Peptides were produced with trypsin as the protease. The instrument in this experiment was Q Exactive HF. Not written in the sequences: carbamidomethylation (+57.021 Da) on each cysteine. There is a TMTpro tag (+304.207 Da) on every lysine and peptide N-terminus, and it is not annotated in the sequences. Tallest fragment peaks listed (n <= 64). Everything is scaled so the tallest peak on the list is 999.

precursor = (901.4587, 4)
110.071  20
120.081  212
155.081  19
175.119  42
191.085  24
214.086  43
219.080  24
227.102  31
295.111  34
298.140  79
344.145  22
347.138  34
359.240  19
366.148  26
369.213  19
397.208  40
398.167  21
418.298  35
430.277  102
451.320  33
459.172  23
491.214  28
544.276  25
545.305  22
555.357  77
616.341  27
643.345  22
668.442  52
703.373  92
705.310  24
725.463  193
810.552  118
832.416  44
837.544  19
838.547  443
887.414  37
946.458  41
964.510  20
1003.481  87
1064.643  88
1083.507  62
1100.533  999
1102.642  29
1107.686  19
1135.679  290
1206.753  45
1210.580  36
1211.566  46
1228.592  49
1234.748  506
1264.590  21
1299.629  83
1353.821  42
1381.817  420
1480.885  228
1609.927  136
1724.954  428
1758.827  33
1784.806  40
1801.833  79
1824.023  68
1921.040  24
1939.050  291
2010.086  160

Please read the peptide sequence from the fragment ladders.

Precursor (4+) at m/z 901.4587: neutral mass 3601.806 Da.

With water plus a proton (19.018) as the starting point, the y ladder from the C-terminus reads:
y1 175.119: +156.101 = R
y3 359.240: +184.121 = possibly A + L/I (order not shown)
y4 430.277: +71.037 = A
y5 545.305: +115.028 = D
y6 616.341: +71.036 = A
y7 703.373: +87.032 = S
y8 832.416: +129.043 = E
y9 946.458: +114.042 = N
y10 1003.481: +57.023 = G
y11 1100.533: +97.052 = P
y12 1228.592: +128.059 = Q
y13 1299.629: +71.037 = A
Last y ion to whole peptide (MH+): 2303.18 = a gap of unknown composition

b series read N-terminus first; origin at a proton (1.007):
b1 418.298: +417.291 = L/I with the terminal +304.21
b2 555.357: +137.059 = H
b3 668.442: +113.085 = L/I
b4 725.463: +57.021 = G
b5 838.547: +113.084 = L/I
b7 1064.643: +226.096 = possibly E + P (order not shown)
b8 1135.679: +71.036 = A
b9 1234.748: +99.069 = V
b10 1381.817: +147.069 = F
b11 1480.885: +99.068 = V
b12 1609.927: +129.042 = E
b13 1724.954: +115.027 = D
b14 1824.023: +99.069 = V
b15 1939.050: +115.027 = D
b16 2010.086: +71.036 = A

Across the two ladders, b 2010.086 to the complement of y 1299.629: 294.11 = possibly F + M(+15.99), or M + Y (order not shown)

Sequence with mass gaps: LHLGL<gap 226.096>AVFVEDVDA<gap 294.11>AQPGNESADA<gap 184.121>R. Leu and Ile weigh the same, so both are written L.

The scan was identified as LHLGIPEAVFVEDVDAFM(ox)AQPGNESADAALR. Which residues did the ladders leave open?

Gap 226.096 -> PE (226.095)
Gap 294.11 -> FM(ox) (294.104)
Gap 184.121 -> AL (184.121)
Peptide mass: 3601.805 Da (calculated).

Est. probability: 99%
Fragment matches: 175.12: y1; 359.24: y3; 430.28: y4; 545.31: y5; 616.34: y6; 703.37: y7; 832.42: y8; 946.46: y9; 1003.48: y10; 1100.53: y11; 1228.59: y12; 1299.63: y13; 418.30: b1; 555.36: b2; 668.44: b3; 725.46: b4; 838.55: b5; 1064.64: b7; 1135.68: b8; 1234.75: b9; 1381.82: b10; 1480.89: b11; 1609.93: b12; 1724.95: b13; 1824.02: b14; 1939.05: b15; 2010.09: b16; 1083.51: y11-NH3; 1210.58: y12-H2O; 1211.57: y12-NH3; 1921.04: b15-H2O; 810.55: a5; 1107.69: a8; 1206.75: a9; 1353.82: a10; 155.08: internal PG; 191.09: internal M(ox)A-CO; 219.08: internal M(ox)A; 227.10: internal PE; 295.11: internal FM(ox); 298.14: internal PEA; 344.15: internal VED; 347.14: internal M(ox)AQ; 366.15: internal AFM(ox); 397.21: internal GIPE; 398.17: internal PGNE; 459.17: internal EDVD; 491.21: internal FVED; 544.28: internal PEAVF; 643.35: internal PEAVFV; 110.07: H immonium; 120.08: F immonium